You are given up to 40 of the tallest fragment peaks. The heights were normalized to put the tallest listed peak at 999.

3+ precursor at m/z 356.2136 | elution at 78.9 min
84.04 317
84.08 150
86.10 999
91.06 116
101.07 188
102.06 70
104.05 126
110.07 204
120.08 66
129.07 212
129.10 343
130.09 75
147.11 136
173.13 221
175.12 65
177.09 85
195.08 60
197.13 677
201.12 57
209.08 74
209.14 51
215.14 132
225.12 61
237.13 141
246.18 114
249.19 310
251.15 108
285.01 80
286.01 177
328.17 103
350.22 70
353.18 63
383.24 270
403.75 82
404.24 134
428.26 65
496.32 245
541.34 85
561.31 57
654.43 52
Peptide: EIQSLIHVK [99%]
Molecular formula: C48H83N13O14
Monoisotopic mass: 1065.6182 Da
Intensity explained: 55%
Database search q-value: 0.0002
Source protein: Transcription initiation factor IIB (SUA7, P29055)
Protein's organism: Saccharomyces cerevisiae
Precursor neutral mass: 1065.619 Da
Order not shown by the fragments: E1-L5
Peaks accounted for:
84.04 317 immonium E-H2O
84.08 150 immonium K-NH3
86.10 999 immonium L/I
91.06 116 unassigned
101.07 188 immonium Q
102.06 70 a1
104.05 126 unassigned
110.07 204 immonium H
120.08 66 unassigned
129.07 212 unassigned
129.10 343 y1-H2O
130.09 75 y1-NH3
147.11 136 y1
173.13 221 unassigned
175.12 65 unassigned
177.09 85 unassigned
195.08 60 unassigned
197.13 677 unassigned
201.12 57 unassigned
209.08 74 unassigned
209.14 51 unassigned
215.14 132 a2
225.12 61 b2-H2O
237.13 141 unassigned
246.18 114 y2
249.19 310 unassigned
251.15 108 unassigned
285.01 80 unassigned
286.01 177 unassigned
328.17 103 unassigned
350.22 70 internal IHV
353.18 63 b3-H2O
383.24 270 y3
403.75 82 y7-H2O++
404.24 134 y7-NH3++
428.26 65 unassigned
496.32 245 y4
541.34 85 unassigned
561.31 57 unassigned
654.43 52 unassigned

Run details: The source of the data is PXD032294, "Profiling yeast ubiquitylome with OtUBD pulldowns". Species of origin: Saccharomyces cerevisiae. Experimental condition: material: whole cell lysate, affinity pulldown eluate; medium: YPD; time: mid-exponential phase. Protease used: trypsin. MS instrument: Q Exactive.